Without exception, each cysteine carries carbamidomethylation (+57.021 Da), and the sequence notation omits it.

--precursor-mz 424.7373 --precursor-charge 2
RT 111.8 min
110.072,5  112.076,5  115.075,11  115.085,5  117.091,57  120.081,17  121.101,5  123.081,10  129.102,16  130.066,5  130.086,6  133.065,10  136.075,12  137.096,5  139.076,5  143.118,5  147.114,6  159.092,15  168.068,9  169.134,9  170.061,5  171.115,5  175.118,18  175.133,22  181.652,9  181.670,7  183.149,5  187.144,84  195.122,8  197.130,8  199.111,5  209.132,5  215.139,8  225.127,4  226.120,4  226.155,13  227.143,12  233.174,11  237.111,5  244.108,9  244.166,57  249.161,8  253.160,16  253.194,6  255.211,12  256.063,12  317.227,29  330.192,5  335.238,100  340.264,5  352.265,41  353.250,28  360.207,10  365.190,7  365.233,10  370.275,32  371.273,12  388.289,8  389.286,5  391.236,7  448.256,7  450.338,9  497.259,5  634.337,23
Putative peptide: TIWGFPK - 99%
Monoisotopic mass: 847.4592 Da; Error: +1.0 ppm; Bonds covered: 5 of 6; Protein match: Acetoacetate decarboxylase (Rv3519, O53564); Organism: Mycobacterium tuberculosis; Precursor neutral mass: 847.460 Da
Explained peaks:
120.081	F immonium
129.102	y1-18
130.086	y1-17
147.114	y1
159.092	W immonium
187.144	a2
197.130	b2-18
215.139	b2
226.155	y2-18
227.143	y2-17
244.166	y2
391.236	y3
448.256	y4
634.337	y5

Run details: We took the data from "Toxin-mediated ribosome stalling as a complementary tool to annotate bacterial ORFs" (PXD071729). Species sampled: Mycobacterium tuberculosis H37Rv. Protein digestion was performed with trypsin. Run on Orbitrap Eclipse.